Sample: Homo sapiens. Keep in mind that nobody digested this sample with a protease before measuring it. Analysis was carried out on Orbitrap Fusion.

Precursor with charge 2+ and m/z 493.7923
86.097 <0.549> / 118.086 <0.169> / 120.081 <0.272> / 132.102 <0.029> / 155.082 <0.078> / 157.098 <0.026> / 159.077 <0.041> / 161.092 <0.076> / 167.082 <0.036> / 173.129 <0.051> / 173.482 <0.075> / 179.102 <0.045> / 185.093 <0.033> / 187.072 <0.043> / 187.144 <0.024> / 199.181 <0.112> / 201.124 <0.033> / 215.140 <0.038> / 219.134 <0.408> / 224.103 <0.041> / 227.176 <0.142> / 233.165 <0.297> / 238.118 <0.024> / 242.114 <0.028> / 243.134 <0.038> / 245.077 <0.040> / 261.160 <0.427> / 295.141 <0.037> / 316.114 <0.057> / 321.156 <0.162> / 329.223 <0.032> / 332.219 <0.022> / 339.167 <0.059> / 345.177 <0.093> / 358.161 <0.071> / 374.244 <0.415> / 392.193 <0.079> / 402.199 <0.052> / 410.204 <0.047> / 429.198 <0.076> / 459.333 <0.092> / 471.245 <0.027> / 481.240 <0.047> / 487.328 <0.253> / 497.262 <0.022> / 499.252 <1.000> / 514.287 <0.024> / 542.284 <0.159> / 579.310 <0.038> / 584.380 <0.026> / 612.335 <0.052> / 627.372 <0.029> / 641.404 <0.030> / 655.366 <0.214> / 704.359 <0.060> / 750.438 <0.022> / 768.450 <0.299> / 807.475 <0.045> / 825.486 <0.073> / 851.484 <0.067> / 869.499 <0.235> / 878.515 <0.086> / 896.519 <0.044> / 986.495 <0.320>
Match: LLADELITV
Certainty: 99%
Alternatives: none
Modified residues: none | Chemical formula: C45H79N9O15 | Calculated mass: 985.5696 Da | Precursor error: +0.5 ppm | Share of listed intensity explained: 36% | Bond coverage: 5 of 8 | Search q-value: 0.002 | From protein: Endophilin-B2 (SH3GLB2, Q9NR46) | Residues the ladder does not order: A3-E5
Peak assignments:
86.097 <0.549> imm(L/I) / 118.086 <0.169> y1 / 120.081 <0.272> ? / 132.102 <0.029> ? / 155.082 <0.078> ? / 157.098 <0.026> ? / 159.077 <0.041> ? / 161.092 <0.076> ? / 167.082 <0.036> ? / 173.129 <0.051> ? / 173.482 <0.075> ? / 179.102 <0.045> ? / 185.093 <0.033> ? / 187.072 <0.043> ? / 187.144 <0.024> ? / 199.181 <0.112> a2 / 201.124 <0.033> y2-18 / 215.140 <0.038> ? / 219.134 <0.408> y2 / 224.103 <0.041> ? / 227.176 <0.142> b2 / 233.165 <0.297> ? / 238.118 <0.024> ? / 242.114 <0.028> ? / 243.134 <0.038> ? / 245.077 <0.040> ? / 261.160 <0.427> ? / 295.141 <0.037> ? / 316.114 <0.057> int. ADE / 321.156 <0.162> ? / 329.223 <0.032> ? / 332.219 <0.022> y3 / 339.167 <0.059> ? / 345.177 <0.093> ? / 358.161 <0.071> int. DEL / 374.244 <0.415> ? / 392.193 <0.079> ? / 402.199 <0.052> ? / 410.204 <0.047> ? / 429.198 <0.076> int. LADE / 459.333 <0.092> ? / 471.245 <0.027> int. DELI / 481.240 <0.047> ? / 487.328 <0.253> ? / 497.262 <0.022> ? / 499.252 <1.000> ? / 514.287 <0.024> a5 / 542.284 <0.159> b5 / 579.310 <0.038> ? / 584.380 <0.026> ? / 612.335 <0.052> ? / 627.372 <0.029> a6 / 641.404 <0.030> ? / 655.366 <0.214> b6 / 704.359 <0.060> ? / 750.438 <0.022> b7-18 / 768.450 <0.299> b7 / 807.475 <0.045> ? / 825.486 <0.073> ? / 851.484 <0.067> b8-18 / 869.499 <0.235> b8 / 878.515 <0.086> ? / 896.519 <0.044> ? / 986.495 <0.320> ?
Probably mixed in: FLLLPGPSAA/2 at m/z 493.29, with y2 (161.092); b2 (261.160); y4 (345.177); b3 (374.244); y5 (402.199); b4 (487.328); y6 (499.252); b5 (584.380); y7 (612.335); b6 (641.404); b8 (825.486); b9 (896.519)